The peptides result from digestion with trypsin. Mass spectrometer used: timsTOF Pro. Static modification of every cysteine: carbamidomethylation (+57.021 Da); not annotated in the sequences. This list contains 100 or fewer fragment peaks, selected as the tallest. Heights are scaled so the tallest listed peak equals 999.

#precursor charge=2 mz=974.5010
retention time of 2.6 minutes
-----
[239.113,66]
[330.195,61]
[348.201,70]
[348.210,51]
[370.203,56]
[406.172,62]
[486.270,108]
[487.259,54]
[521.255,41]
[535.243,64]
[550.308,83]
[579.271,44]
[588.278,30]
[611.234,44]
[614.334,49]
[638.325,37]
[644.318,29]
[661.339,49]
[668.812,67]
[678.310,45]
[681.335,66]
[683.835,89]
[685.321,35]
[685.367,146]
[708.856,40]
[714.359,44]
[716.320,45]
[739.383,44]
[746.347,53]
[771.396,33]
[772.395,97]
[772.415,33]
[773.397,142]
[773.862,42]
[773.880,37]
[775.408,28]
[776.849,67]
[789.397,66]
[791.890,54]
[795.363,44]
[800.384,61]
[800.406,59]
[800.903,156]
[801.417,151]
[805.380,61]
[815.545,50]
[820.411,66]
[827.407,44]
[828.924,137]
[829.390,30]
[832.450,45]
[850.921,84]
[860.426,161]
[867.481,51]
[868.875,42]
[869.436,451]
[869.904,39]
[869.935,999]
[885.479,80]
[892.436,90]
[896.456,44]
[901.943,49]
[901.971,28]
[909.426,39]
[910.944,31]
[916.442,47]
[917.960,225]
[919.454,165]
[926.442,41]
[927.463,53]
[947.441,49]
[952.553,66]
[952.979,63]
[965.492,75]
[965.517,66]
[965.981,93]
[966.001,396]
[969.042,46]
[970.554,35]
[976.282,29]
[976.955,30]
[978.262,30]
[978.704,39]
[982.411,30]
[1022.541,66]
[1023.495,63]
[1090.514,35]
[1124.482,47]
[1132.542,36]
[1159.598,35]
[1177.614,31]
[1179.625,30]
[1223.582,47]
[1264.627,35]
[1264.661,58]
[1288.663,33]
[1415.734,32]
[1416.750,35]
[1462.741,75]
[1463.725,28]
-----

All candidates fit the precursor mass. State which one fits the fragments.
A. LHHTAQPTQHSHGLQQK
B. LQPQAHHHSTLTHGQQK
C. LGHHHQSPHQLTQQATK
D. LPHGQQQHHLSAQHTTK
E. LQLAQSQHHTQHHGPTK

Best fit: D

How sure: 99%
Peaks accounted for: 486.270: y4, 614.334: y5 +Q, 685.367: y6 +A, 772.395: y7 +S, 885.479: y8 +L, 1022.541: y9 +H, 1159.598: y10 +H, 1415.734: y12 +QQ, 800.903: y14(2+) +GQ, 869.436: y15(2+) +H, 917.960: y16(2+) +P, 348.201: b3 +LPH, 661.339: b6 +GQQ, 789.397: b7 +Q, 926.442: b8 +H, 1462.741: b13, 800.406: b14(2+) +H, 850.921: b15(2+) +T, 867.481: y8-18, 860.426: y15-18(2+), 330.195: b3-18, 644.318: b6-17, 771.396: b7-18, 909.426: b8-17, 791.890: b14-17(2+), 892.436: b16-18(2+), 965.492: prec-18(2+), 965.981: prec-17(2+), 1416.750: y12 iso1